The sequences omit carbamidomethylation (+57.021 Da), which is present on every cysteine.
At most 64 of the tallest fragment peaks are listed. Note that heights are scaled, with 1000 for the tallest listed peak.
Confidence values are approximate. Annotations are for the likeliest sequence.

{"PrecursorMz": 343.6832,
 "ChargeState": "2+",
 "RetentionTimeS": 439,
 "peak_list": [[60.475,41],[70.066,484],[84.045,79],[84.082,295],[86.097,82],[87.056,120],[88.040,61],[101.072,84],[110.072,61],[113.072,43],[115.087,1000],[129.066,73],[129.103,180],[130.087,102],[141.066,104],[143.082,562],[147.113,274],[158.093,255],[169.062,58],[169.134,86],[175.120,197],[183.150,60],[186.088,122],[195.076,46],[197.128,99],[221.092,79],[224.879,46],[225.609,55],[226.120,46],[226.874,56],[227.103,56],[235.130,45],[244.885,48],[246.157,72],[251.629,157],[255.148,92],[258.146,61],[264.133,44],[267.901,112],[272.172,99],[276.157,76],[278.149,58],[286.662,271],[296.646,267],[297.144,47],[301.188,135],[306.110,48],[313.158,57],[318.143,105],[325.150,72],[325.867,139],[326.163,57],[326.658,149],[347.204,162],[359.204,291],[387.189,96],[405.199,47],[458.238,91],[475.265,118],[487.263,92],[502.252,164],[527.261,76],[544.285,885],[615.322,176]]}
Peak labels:
  115.087 a2
  544.285 y5
  143.082 b2
  70.066 imm P
  359.204 y3
  158.093 y1-NH3
  175.120 y1
  615.322 y6
  186.088 int GQ
  272.172 y2
  487.263 y4
  255.148 y2-NH3
  101.072 imm Q
  84.045 imm Q-NH3
  527.261 y5-NH3
  129.066 int AG
  235.130 y4-H2O²⁺
  264.133 y5-NH3²⁺
ID: AAGQSPR 99%
Modifications: none
Formula: C27H47N11O10
Share of listed intensity explained: 50%
Source protein: Tubulin-folding cofactor B (TBCB, Q99426)
Protein's organism: Homo sapiens

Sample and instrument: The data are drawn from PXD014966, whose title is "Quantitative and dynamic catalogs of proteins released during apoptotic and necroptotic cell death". Taxonomy: Homo sapiens. Recorded for this sample: time: 7 h; method: label-free. Proteins were subjected to digestion with trypsin. The technique used to fragment the peptides was HCD.